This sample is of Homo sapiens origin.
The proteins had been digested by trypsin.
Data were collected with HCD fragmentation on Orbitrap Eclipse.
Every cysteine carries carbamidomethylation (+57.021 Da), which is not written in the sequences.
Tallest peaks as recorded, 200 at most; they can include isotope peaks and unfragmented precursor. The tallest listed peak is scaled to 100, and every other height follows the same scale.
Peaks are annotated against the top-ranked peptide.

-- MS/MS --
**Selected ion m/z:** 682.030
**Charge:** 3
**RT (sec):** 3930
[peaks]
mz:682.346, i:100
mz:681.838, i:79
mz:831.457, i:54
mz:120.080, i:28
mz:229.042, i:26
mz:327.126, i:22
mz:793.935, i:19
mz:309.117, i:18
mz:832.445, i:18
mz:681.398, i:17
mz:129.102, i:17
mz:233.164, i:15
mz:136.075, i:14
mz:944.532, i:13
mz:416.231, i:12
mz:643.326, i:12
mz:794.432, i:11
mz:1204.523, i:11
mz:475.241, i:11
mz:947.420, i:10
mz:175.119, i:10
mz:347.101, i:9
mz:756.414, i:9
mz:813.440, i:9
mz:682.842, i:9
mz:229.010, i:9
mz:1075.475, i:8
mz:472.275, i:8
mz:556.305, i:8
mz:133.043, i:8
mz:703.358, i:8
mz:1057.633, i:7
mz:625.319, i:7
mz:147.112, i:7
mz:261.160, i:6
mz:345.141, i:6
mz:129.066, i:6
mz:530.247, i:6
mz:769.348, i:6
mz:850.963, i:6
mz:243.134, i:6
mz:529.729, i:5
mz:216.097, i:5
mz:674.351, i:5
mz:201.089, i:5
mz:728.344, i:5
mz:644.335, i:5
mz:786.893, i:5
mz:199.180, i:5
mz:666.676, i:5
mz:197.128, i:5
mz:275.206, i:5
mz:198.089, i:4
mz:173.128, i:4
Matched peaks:
mz,ion
831.457,y7
327.126,b3-H2O
793.935,y14^2
129.102,y1-H2O
944.532,y8
416.231,y7^2
794.432,y14^2 M+1
813.440,y7-H2O
1057.633,y9
147.112,y1
345.141,b3
275.206,y2
Assignment: ESQISAEIELLPTN[+0.9840]DKKK
Confidence in the match: moderate, 80%
Other candidates: anything else (very low, 20%)
Neutral mass: 2043.068 Da